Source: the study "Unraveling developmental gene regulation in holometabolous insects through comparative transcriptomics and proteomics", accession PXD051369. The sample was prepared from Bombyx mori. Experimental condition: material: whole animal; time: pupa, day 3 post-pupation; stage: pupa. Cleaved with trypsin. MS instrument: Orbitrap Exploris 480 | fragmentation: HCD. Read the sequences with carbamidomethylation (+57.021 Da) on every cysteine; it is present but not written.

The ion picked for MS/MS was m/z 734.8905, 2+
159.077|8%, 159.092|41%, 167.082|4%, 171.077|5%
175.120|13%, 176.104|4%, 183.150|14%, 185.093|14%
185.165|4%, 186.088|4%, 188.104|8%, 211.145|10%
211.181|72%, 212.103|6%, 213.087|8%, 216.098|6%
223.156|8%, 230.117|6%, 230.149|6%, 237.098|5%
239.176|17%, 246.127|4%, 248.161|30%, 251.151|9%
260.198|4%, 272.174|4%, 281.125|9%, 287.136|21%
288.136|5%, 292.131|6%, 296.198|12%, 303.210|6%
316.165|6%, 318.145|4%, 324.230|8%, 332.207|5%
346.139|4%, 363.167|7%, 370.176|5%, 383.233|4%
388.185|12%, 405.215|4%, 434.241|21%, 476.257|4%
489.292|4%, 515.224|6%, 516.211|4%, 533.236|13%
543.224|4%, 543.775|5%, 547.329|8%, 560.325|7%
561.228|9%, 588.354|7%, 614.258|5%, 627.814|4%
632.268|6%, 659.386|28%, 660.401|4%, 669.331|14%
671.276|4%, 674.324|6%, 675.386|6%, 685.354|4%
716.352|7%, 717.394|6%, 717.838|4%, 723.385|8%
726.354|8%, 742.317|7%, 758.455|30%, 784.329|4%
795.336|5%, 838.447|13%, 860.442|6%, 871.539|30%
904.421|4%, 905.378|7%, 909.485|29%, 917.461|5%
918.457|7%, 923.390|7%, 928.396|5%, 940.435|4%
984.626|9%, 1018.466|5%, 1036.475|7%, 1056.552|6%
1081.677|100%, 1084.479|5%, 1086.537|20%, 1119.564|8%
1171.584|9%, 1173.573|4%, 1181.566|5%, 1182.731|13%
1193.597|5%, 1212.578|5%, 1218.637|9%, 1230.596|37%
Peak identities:
ion	m/z
y1	175.120
a2	223.156
b2	251.151
b3-H2O	332.207
b8 2+	434.241
y10	1119.564
y11	1218.637
Suggested sequence: HLVFAIGEPCIGR (0.90)
PTMs: only the fixed ones
Bonds covered: 4 of 12
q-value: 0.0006
Observed mass: 1467.766 Da
Probable co-eluting peptide: TGQTPILVATAVAAR/2 at m/z 734.93, with b2 159.077, b3 287.136, b4 388.185, y7 659.386, y8 758.455, y9 871.539, y10 984.626, y11 1081.677, y12 1182.731